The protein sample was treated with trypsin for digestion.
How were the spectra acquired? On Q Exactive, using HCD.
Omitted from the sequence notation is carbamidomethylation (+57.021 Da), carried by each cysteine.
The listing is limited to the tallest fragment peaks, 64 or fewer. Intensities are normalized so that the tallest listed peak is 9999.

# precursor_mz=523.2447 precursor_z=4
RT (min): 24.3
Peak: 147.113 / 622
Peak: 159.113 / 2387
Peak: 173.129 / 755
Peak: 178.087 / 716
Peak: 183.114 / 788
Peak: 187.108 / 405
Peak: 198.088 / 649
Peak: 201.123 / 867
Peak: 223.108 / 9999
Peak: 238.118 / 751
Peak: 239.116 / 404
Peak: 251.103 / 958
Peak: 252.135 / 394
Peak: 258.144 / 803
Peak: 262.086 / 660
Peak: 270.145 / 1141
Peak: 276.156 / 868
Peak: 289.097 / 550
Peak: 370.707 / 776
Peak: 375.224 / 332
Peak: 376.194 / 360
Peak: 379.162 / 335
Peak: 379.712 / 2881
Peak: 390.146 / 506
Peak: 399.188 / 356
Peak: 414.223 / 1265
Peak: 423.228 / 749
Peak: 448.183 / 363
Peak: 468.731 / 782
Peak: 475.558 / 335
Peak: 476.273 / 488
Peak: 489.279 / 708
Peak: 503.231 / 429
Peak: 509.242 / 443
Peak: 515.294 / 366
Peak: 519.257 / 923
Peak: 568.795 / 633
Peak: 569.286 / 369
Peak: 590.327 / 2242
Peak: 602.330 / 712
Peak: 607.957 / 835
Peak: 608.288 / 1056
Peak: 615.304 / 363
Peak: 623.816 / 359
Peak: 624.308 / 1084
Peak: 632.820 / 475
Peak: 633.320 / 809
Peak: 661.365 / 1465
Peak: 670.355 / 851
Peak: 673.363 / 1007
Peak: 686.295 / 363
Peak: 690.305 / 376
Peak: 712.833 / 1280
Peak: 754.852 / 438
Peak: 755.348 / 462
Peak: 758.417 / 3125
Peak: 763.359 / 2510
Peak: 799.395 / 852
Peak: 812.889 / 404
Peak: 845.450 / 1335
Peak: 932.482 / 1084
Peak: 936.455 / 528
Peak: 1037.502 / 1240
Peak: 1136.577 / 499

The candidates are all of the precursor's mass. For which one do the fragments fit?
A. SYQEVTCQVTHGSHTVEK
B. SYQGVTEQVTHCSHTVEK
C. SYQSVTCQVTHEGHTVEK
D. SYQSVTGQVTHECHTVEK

C (SYQSVTCQVTHEGHTVEK).

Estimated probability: 99%
Fragment annotation:
147.113 y(1)
159.113 int(SV-CO)
173.129 int(VT-CO)
183.114 int(VT-H2O)
187.108 int(SV)
201.123 int(VT)
223.108 a(2)
239.116 int(TH)
251.103 b(2)
258.144 y(2)-H2O
262.086 int(TC)
276.156 y(2)
289.097 int(CQ)
375.224 y(3)
379.162 b(3)
390.146 int(TCQ)
448.183 b(4)-H2O
468.731 y(8)^2+
475.558 y(12)^3+
476.273 y(4)
509.242 y(13)^3+
519.257 y(9)^2+
568.795 y(10)^2+
623.816 y(11)-H2O^2+
624.308 y(11)-NH3^2+
632.820 y(11)^2+
670.355 y(6)
712.833 y(12)^2+
763.359 y(13)^2+
799.395 y(7)
812.889 y(14)^2+
936.455 y(8)
1037.502 y(9)
1136.577 y(10)